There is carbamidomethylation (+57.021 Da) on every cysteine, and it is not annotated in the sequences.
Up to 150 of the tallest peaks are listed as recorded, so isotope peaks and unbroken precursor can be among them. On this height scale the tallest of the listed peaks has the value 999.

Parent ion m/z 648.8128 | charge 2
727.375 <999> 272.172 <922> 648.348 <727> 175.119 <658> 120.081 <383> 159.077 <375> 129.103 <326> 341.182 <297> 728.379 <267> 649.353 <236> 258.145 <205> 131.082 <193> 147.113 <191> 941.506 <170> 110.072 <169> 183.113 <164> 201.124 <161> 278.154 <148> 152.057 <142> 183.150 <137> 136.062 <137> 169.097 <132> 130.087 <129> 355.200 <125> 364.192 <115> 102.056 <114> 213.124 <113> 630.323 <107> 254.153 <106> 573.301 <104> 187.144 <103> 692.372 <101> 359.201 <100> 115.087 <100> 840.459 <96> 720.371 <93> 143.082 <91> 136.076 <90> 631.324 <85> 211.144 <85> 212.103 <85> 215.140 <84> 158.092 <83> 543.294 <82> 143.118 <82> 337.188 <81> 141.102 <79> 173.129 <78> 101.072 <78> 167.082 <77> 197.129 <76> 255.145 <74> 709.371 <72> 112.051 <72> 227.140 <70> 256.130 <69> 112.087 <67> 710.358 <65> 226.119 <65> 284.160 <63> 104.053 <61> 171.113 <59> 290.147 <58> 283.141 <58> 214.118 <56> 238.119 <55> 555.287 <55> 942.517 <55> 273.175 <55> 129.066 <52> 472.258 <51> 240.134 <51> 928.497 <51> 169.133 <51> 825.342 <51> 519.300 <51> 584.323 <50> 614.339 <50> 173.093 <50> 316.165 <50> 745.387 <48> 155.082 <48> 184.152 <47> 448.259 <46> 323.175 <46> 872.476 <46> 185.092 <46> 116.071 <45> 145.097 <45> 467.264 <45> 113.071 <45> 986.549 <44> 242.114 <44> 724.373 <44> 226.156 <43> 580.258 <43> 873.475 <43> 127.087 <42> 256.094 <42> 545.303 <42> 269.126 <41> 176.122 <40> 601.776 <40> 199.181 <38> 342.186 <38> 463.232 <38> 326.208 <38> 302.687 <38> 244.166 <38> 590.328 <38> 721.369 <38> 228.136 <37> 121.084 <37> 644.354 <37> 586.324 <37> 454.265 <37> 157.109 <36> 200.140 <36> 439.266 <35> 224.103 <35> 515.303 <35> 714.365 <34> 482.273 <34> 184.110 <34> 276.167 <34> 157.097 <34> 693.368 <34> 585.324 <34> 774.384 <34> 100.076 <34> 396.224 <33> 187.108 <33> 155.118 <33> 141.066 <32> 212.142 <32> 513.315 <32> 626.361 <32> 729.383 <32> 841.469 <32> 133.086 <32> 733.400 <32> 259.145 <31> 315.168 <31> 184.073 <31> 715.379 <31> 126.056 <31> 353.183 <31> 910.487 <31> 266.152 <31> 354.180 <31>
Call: SAVTLPS[Phospho]ALSDR - 0.99
Elemental formula: C51H90N15O22P | Precursor error: -0.9 ppm | Precursor neutral mass: 1295.611 Da | Stretches of unproven order: S1-A2, P6-S10
Peak annotations: imm R-NH3 (112.087) | a2 (131.082) | b2-H2O (141.066) | y1-H2O (157.109) | y1-NH3 (158.092) | b2 (159.077) | y1 (175.119) | y1 13C (176.122) | b3-H2O (240.134) | b3 (258.145) | b3 13C (259.145) | y2 (290.147) | b4-H2O (341.182) | b4-H2O 13C (342.186) | b4 (359.201) | y7-H3PO4++ (364.192) | b5-H2O (454.265) | y4-H2O (472.258) | y5-H2O (543.294) | y6-H3PO4 (630.323) | y6-H3PO4 13C (631.324) | y7-H3PO4 (727.375) | y7-H3PO4 13C (728.379) | y7-H3PO4 13C2 (729.383) | y7 (825.342) | y8-H3PO4 (840.459) | y8-H3PO4 13C (841.469) | y9-H3PO4 (941.506) | y9-H3PO4 13C (942.517)

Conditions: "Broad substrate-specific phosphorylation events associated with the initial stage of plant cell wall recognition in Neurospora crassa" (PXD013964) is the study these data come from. This one is from Neurospora crassa. Sample details: strain: FGSC 2489; genotype: wild type; medium: Vogel's salts, pre-grown on 2% sucrose; treatment: D-xylose; dose: 2 mM; time: 2 minute; extract: IMAC phosphopeptide enrichment. Mass spectrometer: Q Exactive.